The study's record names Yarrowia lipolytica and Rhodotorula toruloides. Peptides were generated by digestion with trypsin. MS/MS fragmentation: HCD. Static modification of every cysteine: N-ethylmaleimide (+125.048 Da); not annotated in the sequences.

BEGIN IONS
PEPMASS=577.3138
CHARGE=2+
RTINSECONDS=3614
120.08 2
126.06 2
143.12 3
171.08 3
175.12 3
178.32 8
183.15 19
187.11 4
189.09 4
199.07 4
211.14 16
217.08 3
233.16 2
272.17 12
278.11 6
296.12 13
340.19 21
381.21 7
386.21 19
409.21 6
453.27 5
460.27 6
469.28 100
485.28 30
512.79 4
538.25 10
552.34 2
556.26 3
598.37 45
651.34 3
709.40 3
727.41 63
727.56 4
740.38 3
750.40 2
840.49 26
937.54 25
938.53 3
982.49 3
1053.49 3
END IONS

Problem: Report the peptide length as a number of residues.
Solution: 10 residues long.

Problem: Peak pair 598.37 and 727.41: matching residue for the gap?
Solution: The gap is 129.04, which matches glutamate (E), residue mass 129.04.

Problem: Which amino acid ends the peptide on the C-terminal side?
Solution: Arginine, symbol R.

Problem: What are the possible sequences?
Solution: ESPLELVNPR
How sure: high, 99%

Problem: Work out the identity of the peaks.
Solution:
175.12  y1
272.17  y2
386.21  y3
485.28  y4
598.37  y5
727.41  y6
840.49  y7
937.54  y8
469.28  y8 2+
512.79  y9 2+
217.08  b2
556.26  b5
709.40  y6-H2O
460.27  y8-H2O 2+
199.07  b2-H2O
296.12  b3-H2O
409.21  b4-H2O
538.25  b5-H2O
651.34  b6-H2O
750.40  b7-H2O
189.09  a2
183.15  internal PL-CO
211.14  internal PL
340.19  internal PLE
453.27  internal PLEL